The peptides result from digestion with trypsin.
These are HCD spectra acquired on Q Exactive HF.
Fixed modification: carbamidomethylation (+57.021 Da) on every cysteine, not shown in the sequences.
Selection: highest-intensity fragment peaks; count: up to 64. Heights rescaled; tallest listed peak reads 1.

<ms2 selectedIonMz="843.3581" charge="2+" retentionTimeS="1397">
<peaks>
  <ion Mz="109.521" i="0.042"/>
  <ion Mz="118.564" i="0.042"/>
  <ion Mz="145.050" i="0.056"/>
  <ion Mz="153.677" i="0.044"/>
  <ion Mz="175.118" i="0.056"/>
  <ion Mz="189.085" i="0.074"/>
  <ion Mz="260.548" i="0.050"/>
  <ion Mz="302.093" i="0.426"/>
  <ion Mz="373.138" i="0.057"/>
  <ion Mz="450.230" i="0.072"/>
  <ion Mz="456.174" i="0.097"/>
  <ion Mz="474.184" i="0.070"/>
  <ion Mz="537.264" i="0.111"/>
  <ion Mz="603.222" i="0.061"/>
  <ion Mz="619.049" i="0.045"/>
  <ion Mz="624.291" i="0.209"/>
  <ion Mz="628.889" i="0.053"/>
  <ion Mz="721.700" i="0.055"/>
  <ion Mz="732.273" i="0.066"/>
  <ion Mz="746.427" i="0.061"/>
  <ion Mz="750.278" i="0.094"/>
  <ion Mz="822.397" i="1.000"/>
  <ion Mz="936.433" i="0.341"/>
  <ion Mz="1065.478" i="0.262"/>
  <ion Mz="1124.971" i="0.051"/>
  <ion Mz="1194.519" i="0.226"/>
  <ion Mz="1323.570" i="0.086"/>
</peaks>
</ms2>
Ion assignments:
y1: 175.12
b2: 189.09
internal EEN: 373.14
y4: 450.23
b5-18: 474.18
y5: 537.26
b6-18: 603.22
y6: 624.29
b7-18: 732.27
b7: 750.28
y8: 822.40
y9: 936.43
y10: 1065.48
y11: 1194.52
y12: 1323.57
What it could be:
* TSSSEEENPTSSSSTR | 0.99
Calculated monoisotopic mass: 1684.7024 Da; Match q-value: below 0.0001; Protein: Extracellular protein (BSQ49_01025, A0A3Q8CJJ0); Species: Liquorilactobacillus hordei